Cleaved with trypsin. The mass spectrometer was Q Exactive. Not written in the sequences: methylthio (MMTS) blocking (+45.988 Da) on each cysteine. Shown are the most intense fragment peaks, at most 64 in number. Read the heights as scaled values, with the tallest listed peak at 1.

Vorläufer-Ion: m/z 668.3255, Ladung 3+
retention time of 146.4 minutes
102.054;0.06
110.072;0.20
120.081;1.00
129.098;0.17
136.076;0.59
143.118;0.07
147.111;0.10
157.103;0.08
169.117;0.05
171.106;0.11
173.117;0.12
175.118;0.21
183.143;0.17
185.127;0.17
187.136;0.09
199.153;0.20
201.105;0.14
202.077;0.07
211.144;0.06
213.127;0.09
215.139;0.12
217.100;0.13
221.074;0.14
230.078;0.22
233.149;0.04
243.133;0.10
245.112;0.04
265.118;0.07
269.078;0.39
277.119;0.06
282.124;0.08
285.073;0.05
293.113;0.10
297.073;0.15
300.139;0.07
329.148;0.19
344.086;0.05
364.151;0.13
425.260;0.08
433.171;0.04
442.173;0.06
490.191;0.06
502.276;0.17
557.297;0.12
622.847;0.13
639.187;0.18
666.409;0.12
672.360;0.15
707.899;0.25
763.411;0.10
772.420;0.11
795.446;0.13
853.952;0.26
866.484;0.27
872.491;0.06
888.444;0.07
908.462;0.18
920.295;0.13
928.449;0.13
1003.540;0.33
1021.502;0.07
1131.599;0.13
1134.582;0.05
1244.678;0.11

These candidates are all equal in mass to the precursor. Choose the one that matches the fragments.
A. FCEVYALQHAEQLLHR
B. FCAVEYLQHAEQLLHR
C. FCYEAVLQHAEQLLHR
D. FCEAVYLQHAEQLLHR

Option C. A count of matched b and y ions gives 13 for A, 13 for B, 15 for C and 13 for D.

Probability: 0.99
Annotation:
102.054 imm. E
110.072 imm. H
120.081 imm. F
136.076 imm. Y
175.118 y1
265.118 int(YE-CO)
269.078 a2
293.113 int(YE)
297.073 b2
329.148 int(AEQ)
364.151 int(YEA)
425.260 y3
502.276 y8^2
557.297 y9-H2O^2
622.847 y10^2
666.409 y5
707.899 y12^2
763.411 y13-H2O^2
772.420 y13^2
795.446 y6
853.952 y14^2
866.484 y7
928.449 y15^2
1003.540 y8
1131.599 y9
1244.678 y10